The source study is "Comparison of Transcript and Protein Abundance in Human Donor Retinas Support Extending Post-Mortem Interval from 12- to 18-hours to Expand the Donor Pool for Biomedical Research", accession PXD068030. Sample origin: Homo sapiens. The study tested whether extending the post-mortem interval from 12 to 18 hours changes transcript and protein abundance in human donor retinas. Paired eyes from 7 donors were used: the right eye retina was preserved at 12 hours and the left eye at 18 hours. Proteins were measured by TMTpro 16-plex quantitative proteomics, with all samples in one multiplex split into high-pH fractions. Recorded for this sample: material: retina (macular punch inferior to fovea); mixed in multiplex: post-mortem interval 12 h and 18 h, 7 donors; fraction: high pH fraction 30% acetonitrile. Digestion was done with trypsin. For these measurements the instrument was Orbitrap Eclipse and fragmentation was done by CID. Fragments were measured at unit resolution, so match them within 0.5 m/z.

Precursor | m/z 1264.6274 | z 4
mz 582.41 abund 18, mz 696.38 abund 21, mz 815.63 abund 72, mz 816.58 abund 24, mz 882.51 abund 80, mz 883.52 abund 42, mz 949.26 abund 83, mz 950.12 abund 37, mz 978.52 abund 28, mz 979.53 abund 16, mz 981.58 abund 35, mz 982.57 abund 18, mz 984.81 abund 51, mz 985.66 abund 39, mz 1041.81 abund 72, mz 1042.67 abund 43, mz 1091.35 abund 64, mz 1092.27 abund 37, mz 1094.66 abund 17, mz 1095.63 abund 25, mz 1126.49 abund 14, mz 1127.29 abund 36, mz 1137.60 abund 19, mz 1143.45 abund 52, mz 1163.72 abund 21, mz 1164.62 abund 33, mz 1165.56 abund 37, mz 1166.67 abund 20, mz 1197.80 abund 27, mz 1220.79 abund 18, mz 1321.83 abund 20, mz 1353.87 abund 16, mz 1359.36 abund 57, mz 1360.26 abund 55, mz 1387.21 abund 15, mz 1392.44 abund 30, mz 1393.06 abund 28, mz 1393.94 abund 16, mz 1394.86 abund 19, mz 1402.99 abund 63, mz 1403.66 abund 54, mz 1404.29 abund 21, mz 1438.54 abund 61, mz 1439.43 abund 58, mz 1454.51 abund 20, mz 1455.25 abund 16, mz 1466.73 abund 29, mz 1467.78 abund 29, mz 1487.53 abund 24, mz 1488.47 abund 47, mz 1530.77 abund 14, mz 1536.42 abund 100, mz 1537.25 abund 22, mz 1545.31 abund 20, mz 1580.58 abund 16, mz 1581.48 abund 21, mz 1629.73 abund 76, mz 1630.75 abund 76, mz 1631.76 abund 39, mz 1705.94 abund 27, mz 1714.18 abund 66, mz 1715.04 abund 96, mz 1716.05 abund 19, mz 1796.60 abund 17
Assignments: y2 = 582.41 | y3 = 696.38 | y4 = 882.51 | y4 isotope = 883.52 | y14^2 = 949.26 | b6 = 978.52 | b6 isotope = 979.53 | y5 = 981.58 | y5 isotope = 982.57 | y6 = 1094.66 | y18^2 = 1163.72 | b7 = 1164.62 | y7 = 1165.56 | y7 isotope = 1166.67 | y19^2 = 1220.79 | y9 = 1321.83 | y21^2 = 1359.36 | y22^2 = 1402.99 | y23^2 = 1438.54 | b10 = 1466.73 | b10 isotope = 1467.78 | y24^2 or b23^2 = 1487.53 | b25^2 = 1580.58 | b11 = 1629.73 | b11 isotope = 1630.75 | y28^2 = 1714.18
Possible peptides:
- (tmtpro)-VVSC(cam)LDWSSQYPELLVASYNNNEDAPHEPDGVALVWNMK(tmtpro), near certain
Matched intensity: 42%
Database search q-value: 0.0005
Protein match: Cytoplasmic dynein 1 intermediate chain 2 (DYNC1I2, Q13409)
Species: Homo sapiens
Stretches of unproven order: V1-D6, S8-Q10, P12-V16, Y19-N20, N22-A25, P26-D30, G31-V32, M38-K39